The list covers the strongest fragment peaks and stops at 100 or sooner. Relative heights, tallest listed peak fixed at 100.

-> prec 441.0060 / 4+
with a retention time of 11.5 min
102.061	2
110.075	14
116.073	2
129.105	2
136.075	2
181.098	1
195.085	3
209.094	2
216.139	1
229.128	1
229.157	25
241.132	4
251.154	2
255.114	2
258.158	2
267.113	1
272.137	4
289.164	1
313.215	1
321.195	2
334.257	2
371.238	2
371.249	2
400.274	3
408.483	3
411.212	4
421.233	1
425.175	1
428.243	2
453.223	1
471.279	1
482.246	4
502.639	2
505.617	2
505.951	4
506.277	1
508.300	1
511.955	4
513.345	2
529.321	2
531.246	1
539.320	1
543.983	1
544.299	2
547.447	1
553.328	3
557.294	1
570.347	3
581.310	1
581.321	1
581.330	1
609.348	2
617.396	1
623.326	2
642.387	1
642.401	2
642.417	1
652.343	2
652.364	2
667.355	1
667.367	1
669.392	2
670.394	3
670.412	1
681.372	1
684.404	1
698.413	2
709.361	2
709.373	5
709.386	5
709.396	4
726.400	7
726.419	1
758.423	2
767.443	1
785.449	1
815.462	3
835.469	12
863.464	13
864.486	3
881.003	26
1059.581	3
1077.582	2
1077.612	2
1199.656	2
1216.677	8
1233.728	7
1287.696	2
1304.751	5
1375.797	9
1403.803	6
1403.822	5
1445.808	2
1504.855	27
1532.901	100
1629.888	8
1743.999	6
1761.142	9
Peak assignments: 110.075 -> immonium H; 195.085 -> internal GH; 229.157 -> y2; 241.132 -> b4-H2O++; 251.154 -> internal HL; 255.114 -> b2-NH3; 258.158 -> internal TR; 272.137 -> b2; 371.238 -> internal LTR; 411.212 -> b3-NH3; 428.243 -> b3; 482.246 -> b4-NH3; 508.300 -> internal HLTR; 539.320 -> b10++; 543.983 -> b15+++; 581.310 -> b5-NH3; 652.343 -> b6-NH3; 667.367 -> y13++; 669.392 -> b6; 684.404 -> y6; 698.413 -> a7; 709.373 -> b7-NH3; 726.400 -> b7; 758.423 -> b14-NH3++; 767.443 -> y7-H2O; 785.449 -> y7; 815.462 -> b15++; 835.469 -> a8; 863.464 -> b8; 881.003 -> p++; 1059.581 -> b10-H2O; 1077.582 -> b10; 1216.677 -> b11-NH3; 1233.728 -> b11; 1287.696 -> b12-NH3; 1304.751 -> b12; 1375.797 -> a13; 1403.803 -> b13; 1504.855 -> a14; 1532.901 -> b14; 1629.888 -> b15
Proposed sequence: RDRAVAGHLTRAVEPL (prob. 0.99)
Formula: C75H129N27O22; Error: +8.1 ppm; Matched intensity: 73%; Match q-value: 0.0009; Protein match: N-acetylglucosamine-1-phosphodiester alpha-N-acetylglucosaminidase (NAGPA, Q9UK23); Position in protein: 86-101; Neutral mass: 1759.995 Da; Order taken from the database: R1-D2, A4-A6

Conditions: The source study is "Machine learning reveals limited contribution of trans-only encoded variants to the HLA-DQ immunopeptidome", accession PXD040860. The biological source of the sample is Homo sapiens. The sample: run type: fraction series; strain: IHW09100; material: HLA-homozygous B lymphoblastoid cells; medium: RPMI with 15% fetal bovine serum and sodium pyruvate; extract: HLA-DQ-bound peptides (SPVL3 antibody affinity eluate); fraction: RP-HPLC fraction 19. There was no protease digestion in this experiment. Mass spectrometer: TripleTOF 5600.